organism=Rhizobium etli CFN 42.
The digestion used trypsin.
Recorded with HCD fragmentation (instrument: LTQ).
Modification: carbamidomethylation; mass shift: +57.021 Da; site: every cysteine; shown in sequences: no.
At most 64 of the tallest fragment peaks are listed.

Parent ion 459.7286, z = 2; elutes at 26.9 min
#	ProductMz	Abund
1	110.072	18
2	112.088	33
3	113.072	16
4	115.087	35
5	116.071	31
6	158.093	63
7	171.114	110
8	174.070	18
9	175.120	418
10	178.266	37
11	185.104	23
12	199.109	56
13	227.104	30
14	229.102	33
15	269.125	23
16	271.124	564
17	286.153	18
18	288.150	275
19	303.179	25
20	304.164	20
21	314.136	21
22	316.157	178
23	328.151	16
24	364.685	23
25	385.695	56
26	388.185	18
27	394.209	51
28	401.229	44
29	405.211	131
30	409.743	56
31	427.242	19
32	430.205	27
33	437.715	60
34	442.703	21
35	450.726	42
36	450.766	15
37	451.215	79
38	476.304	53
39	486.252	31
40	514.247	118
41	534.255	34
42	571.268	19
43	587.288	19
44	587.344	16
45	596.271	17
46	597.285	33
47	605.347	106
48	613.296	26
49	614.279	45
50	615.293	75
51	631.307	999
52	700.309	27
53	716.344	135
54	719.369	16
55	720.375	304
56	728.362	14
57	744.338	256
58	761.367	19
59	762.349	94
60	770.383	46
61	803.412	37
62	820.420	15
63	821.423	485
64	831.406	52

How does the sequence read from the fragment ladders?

Since the precursor at m/z 459.7286 has charge 2+, its neutral mass is 917.443 Da.

We read the y series from the C-terminus, starting from water plus a proton (19.018):
y1 175.120: +156.102 = R
y2 304.164: +129.044 = E
y3 405.211: +101.047 = T
y4 534.255: +129.044 = E
y5 631.307: +97.052 = P
Going from the last y ion to the whole peptide (MH+): 287.14 = a gap that fits M + R, or T + W (order open)

Starting from a proton (1.007), the b series reads from the N-terminus:
b2 288.150: +287.143 = a gap that fits M + R, or T + W (order open)
b4 514.247: +226.097 = a gap that fits E + P (order open)
b5 615.293: +101.046 = T
b6 744.338: +129.045 = E
Mass difference, last b ion to MH+ minus H2O: 156.10 = R

Reading, N- to C-terminus: (287.143 Da)PETER (unresolved stretches are given as masses).

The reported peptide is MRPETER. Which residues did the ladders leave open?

- MR: calculated 287.142, observed 287.143
The whole peptide comes to 917.439 Da, against 917.443 measured.

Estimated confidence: confident
Fragment annotation:
m/z 112.09: R-NH3 immonium
m/z 158.09: y1-NH3+
m/z 175.12: y1+
m/z 199.11: int. PE-CO
m/z 227.10: int. PE
m/z 271.12: b2-NH3+
m/z 286.15: y2-H2O+
m/z 288.15: b2+
m/z 304.16: y2+
m/z 316.16: y5++
m/z 328.15: int. PET
m/z 385.70: y6-NH3++
m/z 388.19: y3-NH3+
m/z 394.21: y6++
m/z 405.21: y3+
m/z 450.73: parent-H2O++
m/z 451.22: parent-NH3++
m/z 486.25: a4+
m/z 514.25: b4+
m/z 534.26: y4+
m/z 597.29: b5-H2O+
m/z 613.30: y5-H2O+
m/z 614.28: y5-NH3+
m/z 615.29: b5+
m/z 631.31: y5+
m/z 716.34: a6+
m/z 744.34: b6+
m/z 770.38: y6-NH3+